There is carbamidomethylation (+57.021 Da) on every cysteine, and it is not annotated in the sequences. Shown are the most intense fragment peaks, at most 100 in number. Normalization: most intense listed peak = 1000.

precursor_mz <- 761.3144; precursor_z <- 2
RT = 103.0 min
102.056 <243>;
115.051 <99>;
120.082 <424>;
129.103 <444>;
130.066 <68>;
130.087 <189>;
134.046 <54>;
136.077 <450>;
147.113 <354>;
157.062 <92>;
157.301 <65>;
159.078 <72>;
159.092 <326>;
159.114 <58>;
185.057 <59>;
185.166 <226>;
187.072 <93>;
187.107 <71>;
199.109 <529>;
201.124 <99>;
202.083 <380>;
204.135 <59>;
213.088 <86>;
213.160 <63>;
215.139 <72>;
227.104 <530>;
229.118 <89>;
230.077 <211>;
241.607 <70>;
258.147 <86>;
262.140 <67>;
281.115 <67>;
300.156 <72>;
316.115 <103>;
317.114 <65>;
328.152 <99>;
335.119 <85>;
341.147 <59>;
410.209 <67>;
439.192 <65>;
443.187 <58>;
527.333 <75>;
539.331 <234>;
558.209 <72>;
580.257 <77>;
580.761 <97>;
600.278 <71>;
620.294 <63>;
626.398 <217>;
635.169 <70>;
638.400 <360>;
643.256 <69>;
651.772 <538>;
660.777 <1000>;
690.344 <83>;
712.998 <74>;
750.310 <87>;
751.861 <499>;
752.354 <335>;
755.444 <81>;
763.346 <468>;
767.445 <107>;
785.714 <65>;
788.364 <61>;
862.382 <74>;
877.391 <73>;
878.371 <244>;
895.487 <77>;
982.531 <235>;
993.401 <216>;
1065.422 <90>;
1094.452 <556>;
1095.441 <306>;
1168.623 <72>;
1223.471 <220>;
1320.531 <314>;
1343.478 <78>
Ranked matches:
  SNPETDDYRYFD (0.99)
Calculated monoisotopic mass: 1520.6056 Da
Error: +5.7 ppm
Species: Homo sapiens
Fragment ions:
m/z 102.056: imm(E)
m/z 120.082: imm(F)
m/z 134.046: y_1
m/z 136.077: imm(Y)
m/z 185.057: b_2-NH3
m/z 202.083: b_2
m/z 281.115: y_2
m/z 328.152: PET internal
m/z 341.147: NPE internal
m/z 558.209: PETDD internal
m/z 600.278: y_4
m/z 651.772: y_10-H2O^2
m/z 660.777: y_10^2
m/z 763.346: y_5
m/z 878.371: y_6
m/z 993.401: y_7
m/z 1094.452: y_8

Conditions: The sample was taken from Homo sapiens. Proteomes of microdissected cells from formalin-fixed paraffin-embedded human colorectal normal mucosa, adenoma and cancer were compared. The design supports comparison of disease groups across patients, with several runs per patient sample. Sample conditions: material: colorectal tissue, microdissected cells (FFPE); clinical group: adenoma. Fragmentation | HCD.